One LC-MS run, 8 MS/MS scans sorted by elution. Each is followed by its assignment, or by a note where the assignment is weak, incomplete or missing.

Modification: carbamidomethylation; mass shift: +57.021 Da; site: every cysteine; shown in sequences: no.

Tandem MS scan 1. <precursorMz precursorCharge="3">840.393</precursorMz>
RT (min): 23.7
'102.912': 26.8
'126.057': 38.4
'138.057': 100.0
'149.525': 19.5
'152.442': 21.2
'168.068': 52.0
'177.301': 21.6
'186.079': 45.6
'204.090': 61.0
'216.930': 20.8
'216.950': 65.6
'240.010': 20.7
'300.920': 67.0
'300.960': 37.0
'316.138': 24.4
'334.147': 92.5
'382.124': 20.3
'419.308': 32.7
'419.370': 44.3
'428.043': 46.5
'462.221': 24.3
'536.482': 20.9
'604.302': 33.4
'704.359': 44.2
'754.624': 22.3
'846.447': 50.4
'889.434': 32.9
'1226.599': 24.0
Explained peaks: no ion series assigned
Peptide candidates: unknown

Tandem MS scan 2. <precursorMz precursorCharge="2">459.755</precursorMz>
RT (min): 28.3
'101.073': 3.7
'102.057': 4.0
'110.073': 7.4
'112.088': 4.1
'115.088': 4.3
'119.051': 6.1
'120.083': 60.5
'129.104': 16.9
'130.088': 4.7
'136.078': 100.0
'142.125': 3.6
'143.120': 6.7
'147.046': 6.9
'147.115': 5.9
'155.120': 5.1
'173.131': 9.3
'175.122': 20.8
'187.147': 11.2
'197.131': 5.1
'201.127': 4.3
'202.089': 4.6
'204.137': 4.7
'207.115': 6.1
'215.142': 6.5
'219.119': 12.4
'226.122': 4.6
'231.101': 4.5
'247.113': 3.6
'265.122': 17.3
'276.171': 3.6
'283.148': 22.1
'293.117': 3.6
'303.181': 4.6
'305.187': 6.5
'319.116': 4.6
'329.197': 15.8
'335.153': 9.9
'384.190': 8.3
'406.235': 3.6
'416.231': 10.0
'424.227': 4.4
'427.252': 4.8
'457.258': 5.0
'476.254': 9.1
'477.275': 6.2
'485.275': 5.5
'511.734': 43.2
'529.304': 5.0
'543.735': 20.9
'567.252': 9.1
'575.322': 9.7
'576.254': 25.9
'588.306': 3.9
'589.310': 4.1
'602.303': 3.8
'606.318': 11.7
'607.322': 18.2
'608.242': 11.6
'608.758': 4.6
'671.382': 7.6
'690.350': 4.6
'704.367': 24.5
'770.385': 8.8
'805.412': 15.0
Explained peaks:
175.122 → y1
476.254 → y4
575.322 → y5
704.367 → y6
805.412 → y7
215.142 → b2
197.131 → b2-H2O
187.147 → a2
102.057 → immonium E
112.088 → immonium R-NH3
Peptide candidates:
  ITEVTAER (80%)
  LTEGTELR (5%)
Another precursor seems to contribute: FYEATTGK [z=2] - y1 147.115, y2 204.137, y3 305.187, y4 406.235, y5 477.275, y6 606.318

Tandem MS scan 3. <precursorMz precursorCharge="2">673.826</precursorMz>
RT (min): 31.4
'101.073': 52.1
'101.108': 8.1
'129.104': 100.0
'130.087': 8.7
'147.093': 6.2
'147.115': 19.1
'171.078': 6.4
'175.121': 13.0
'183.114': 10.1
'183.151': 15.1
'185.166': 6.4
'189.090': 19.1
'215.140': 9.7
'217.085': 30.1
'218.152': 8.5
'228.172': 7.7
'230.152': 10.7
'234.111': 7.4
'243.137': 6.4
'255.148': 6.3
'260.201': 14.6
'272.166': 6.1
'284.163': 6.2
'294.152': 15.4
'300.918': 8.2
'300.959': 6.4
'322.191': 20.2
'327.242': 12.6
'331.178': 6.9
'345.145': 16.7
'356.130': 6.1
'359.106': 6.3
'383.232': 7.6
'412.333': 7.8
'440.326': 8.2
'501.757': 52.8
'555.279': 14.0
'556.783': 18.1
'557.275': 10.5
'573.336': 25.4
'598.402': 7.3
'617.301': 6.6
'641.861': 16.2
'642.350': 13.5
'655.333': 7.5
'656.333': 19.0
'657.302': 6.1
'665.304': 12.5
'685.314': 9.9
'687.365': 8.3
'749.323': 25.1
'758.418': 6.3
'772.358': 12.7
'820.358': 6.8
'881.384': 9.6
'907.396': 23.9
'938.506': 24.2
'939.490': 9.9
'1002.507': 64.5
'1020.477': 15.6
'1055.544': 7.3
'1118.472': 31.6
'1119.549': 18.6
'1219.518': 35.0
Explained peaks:
147.115 → y1
260.201 → y2
573.336 → y5
758.418 → y7
1002.507 → y9
501.757 → y9^2+
217.085 → b2
345.145 → b3
129.104 → y1-H2O
130.087 → y1-NH3
938.506 → y9-CH4SO
556.783 → y10-H2O^2+
557.275 → y10-NH3^2+
189.090 → a2
101.073 → immonium Q
101.108 → immonium K
Peptide candidates:
  SEQPM(ox)ANPTDLK (95%)
Elemental formula: C55H91N15O22S
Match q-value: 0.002

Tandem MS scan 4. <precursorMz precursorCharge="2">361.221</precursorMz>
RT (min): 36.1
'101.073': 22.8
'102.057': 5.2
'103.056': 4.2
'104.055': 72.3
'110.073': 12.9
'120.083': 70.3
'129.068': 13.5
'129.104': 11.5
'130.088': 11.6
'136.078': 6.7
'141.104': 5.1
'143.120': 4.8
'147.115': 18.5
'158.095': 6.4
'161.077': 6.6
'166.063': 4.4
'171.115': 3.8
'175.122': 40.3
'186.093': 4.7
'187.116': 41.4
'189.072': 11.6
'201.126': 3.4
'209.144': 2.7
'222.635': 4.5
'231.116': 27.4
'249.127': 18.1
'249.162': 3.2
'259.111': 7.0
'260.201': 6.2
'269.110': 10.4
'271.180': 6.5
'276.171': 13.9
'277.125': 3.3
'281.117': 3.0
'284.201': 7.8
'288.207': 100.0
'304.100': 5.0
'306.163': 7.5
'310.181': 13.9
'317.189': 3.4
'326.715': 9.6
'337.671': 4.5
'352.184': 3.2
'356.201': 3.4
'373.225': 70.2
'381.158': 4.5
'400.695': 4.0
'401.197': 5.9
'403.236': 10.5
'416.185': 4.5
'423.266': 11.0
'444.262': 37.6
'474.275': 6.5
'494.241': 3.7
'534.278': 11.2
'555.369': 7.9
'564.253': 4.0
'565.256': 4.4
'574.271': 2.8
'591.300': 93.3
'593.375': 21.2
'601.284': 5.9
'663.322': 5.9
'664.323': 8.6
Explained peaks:
147.115 → y1
310.181 → y2
423.266 → y3
593.375 → y5
129.068 → b2
186.093 → b3
129.104 → y1-H2O
130.088 → y1-NH3
101.073 → a2
158.095 → a3
136.078 → immonium Y
Peptide candidates:
  GAGLLYK (45%)
  AGIGYLK (5%)

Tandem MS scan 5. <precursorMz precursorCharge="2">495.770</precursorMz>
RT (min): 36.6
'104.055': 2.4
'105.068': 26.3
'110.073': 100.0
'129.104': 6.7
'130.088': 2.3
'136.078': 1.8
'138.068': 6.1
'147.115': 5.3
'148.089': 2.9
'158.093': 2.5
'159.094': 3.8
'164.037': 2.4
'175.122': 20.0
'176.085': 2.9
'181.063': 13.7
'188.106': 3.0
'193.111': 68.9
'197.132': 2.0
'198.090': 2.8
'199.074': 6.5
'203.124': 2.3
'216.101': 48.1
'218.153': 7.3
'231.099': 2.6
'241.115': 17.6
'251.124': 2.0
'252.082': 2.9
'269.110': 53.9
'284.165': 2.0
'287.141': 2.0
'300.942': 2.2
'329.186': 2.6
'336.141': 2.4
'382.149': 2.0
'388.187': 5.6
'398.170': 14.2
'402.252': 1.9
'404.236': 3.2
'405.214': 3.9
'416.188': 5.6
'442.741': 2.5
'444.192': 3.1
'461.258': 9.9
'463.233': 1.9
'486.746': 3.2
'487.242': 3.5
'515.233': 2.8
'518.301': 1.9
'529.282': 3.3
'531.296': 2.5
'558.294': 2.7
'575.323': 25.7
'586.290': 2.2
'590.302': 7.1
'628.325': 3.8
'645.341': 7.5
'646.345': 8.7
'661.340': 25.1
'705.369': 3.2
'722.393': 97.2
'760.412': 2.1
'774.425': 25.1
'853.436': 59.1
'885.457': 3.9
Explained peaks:
147.115 → y1
218.153 → y2
404.236 → y3
461.258 → y4
590.302 → y5
661.340 → y6
774.425 → y7
216.101 → b2
329.186 → b3
586.290 → b6
129.104 → y1-H2O
130.088 → y1-NH3
287.141 → y5-NH3^2+
885.457 → y8-NH3
442.741 → y8-H2O^2+
198.090 → b2-H2O
199.074 → b2-NH3
188.106 → a2
558.294 → a6
486.746 → precursor-NH3^2+
444.192 → int(AEGW)
159.094 → immonium W
Peptide candidates:
  SQIAEGWAK with an M+1 precursor (90%)
Elemental formula: C44H68N12O14
Another precursor seems to contribute: HMFGITER [z=2] - y1 175.122, b2 269.110, y3 405.214, y4 518.301, y5 575.323, y6 722.393, y7 853.436

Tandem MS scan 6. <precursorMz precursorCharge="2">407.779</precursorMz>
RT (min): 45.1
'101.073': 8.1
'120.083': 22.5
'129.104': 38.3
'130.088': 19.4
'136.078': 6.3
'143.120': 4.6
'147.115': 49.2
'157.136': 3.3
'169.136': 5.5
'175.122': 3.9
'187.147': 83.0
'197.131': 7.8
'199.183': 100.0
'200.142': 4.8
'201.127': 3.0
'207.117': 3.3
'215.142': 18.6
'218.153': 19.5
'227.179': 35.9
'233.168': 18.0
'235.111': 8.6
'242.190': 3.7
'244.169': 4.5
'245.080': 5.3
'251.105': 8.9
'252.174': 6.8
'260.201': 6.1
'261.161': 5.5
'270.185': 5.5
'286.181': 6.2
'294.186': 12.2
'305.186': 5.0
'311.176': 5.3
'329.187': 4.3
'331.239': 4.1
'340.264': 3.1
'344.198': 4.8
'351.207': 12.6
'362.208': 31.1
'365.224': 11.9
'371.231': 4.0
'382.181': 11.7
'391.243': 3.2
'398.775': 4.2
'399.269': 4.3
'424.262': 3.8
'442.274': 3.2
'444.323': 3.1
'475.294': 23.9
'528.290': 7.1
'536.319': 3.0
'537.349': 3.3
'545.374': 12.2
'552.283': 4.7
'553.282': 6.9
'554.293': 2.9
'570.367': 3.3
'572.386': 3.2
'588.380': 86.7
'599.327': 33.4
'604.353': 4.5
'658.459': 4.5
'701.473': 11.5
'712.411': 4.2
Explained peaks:
147.115 → y1
218.153 → y2
305.186 → y3
362.208 → y4
475.294 → y5
588.380 → y6
227.179 → b2
340.264 → b3
129.104 → y1-H2O
130.088 → y1-NH3
200.142 → y2-H2O
201.127 → y2-NH3
344.198 → y4-H2O
570.367 → y6-H2O
286.181 → y6-NH3^2+
199.183 → a2
398.775 → precursor-H2O^2+
399.269 → precursor-NH3^2+
329.187 → int(IGSA)
371.231 → int(LIGS)
Peptide candidates:
  LILIGSAK (95%)
Elemental formula: C38H71N9O10
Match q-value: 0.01
Another precursor seems to contribute: TLAYFAK [z=2] - b2 215.142, y3 365.224, y4 528.290, y5 599.327, y6 712.411

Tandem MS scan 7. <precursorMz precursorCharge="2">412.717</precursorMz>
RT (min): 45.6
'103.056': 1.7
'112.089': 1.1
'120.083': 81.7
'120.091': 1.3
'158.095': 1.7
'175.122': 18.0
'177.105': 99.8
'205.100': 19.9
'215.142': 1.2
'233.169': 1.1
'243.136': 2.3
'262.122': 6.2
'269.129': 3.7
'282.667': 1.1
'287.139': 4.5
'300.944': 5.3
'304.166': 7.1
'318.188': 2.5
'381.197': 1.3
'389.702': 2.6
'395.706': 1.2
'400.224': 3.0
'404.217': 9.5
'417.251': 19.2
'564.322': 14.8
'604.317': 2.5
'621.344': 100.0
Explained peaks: no ion series assigned
Peptide candidates: unassigned

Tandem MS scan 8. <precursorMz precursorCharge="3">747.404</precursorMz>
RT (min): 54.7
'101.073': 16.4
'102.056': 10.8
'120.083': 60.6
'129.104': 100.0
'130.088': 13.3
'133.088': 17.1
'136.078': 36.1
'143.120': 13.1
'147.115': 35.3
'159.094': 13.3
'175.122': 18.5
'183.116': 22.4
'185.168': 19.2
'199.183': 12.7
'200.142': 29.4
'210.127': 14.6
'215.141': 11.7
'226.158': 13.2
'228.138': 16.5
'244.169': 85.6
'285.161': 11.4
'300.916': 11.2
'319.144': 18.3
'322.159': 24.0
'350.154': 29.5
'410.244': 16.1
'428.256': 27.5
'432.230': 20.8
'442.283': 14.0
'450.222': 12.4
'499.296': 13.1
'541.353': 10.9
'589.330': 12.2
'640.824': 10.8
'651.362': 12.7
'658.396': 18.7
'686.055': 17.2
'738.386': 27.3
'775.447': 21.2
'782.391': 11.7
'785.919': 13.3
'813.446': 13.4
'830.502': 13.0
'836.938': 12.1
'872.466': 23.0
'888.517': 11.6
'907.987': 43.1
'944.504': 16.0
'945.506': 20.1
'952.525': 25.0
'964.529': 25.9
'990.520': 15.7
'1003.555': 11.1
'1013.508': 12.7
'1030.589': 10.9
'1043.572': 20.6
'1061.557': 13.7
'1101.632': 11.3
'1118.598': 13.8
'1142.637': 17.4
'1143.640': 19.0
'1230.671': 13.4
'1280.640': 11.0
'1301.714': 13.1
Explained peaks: no ion series assigned
Peptide candidates: unknown

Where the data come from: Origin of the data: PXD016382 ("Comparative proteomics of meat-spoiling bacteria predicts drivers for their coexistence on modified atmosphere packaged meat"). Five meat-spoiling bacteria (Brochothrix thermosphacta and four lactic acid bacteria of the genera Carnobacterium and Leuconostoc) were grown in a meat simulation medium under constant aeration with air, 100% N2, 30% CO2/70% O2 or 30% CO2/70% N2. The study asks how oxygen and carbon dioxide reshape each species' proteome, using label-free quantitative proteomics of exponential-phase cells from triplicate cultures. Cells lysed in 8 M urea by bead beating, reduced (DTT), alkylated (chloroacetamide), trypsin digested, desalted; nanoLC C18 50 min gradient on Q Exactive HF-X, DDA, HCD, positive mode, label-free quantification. Sample details: material: bacterial cells; medium: meat simulation medium; time: exponential growth phase. Protease: trypsin. Acquired on Q Exactive HF-X with HCD.